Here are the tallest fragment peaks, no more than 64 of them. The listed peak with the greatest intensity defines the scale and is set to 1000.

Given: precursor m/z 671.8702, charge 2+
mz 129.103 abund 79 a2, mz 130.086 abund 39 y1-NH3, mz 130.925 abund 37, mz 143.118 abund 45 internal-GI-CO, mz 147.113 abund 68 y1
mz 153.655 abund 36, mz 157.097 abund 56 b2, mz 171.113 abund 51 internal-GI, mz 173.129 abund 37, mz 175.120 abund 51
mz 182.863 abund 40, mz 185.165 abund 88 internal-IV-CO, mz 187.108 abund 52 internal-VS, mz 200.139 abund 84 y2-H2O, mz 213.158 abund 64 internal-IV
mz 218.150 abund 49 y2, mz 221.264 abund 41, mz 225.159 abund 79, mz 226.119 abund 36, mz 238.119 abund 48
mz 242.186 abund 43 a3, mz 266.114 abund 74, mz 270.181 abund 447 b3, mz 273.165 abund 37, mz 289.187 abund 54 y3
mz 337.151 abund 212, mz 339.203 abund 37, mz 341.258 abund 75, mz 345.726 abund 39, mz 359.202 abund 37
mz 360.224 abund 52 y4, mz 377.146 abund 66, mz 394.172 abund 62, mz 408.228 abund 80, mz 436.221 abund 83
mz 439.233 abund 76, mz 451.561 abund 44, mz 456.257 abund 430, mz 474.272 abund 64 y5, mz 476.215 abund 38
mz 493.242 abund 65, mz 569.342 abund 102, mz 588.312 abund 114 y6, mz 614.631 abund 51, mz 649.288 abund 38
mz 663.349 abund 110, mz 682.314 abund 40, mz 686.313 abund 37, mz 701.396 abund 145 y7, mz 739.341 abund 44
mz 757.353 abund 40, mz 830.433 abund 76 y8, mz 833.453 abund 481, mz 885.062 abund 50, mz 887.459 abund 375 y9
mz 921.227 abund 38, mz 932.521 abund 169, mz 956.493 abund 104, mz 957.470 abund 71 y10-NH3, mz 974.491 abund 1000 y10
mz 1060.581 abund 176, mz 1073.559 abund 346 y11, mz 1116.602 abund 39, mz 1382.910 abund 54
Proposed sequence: VGIVSGELNNAAAK
Certainty: 0.99
Chemical formula: C57H99N17O20
Matched intensity: 50%
Cleavages seen: 12 of 13
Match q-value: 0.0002
Protein match: Serine--tRNA ligase, cytoplasmic (SES1, P07284)
Location: 337-350
Observed mass: 1341.726 Da
Peptide ends: one end was not made by the enzyme
Stretches of unproven order: V1-G2

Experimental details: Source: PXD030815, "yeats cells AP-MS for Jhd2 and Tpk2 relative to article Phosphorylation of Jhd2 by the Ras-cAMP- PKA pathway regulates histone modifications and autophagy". Derived from Saccharomyces cerevisiae. The sample: material: affinity-purified protein complexes from cell lysate; medium: YPD rich medium; time: grown to OD600 1.0; extract: anti-FLAG or IgG bead affinity purification, on-bead trypsin digest. For digestion, trypsin was used. The instrument in this experiment was Q Exactive HF; ions were fragmented by HCD.